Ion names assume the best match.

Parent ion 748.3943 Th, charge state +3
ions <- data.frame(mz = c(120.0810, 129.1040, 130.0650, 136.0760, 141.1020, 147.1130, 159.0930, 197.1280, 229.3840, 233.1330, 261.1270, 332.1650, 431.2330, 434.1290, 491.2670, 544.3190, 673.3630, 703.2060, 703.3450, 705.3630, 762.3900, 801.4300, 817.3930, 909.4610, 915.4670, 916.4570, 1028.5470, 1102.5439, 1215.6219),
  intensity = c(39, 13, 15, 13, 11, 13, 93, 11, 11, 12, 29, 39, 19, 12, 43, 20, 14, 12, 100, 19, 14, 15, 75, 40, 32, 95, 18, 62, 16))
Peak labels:
y6+	703.3450
y8+	916.4570
W immonium	159.0930
y7+	817.3930
y9+	1102.5439
y4+	491.2670
b3+	332.1650
b8+	915.4670
b2+	261.1270
b5+	544.3190
b4+	431.2330
b9+	1028.5470
y10+	1215.6219
b7+	801.4300
b6+	673.3630
y1-H2O+	129.1040
y1+	147.1130
a2+	233.1330
b2-CH4SO+	197.1280
Proposed sequence: M[+15.9949]LAVLEQNILWVNPDC[+71.0371]GLK [medium, 70%]

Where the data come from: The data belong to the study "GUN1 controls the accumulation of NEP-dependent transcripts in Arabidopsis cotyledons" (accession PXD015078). The specimen is from Arabidopsis thaliana. Sample conditions: strain: Col-0; genotype: wild type; material: seedlings (cotyledons); treatment: lincomycin; time: 6 days after sowing; extract: soluble protein fraction. The peptides result from digestion with trypsin. Recorded on Q Exactive.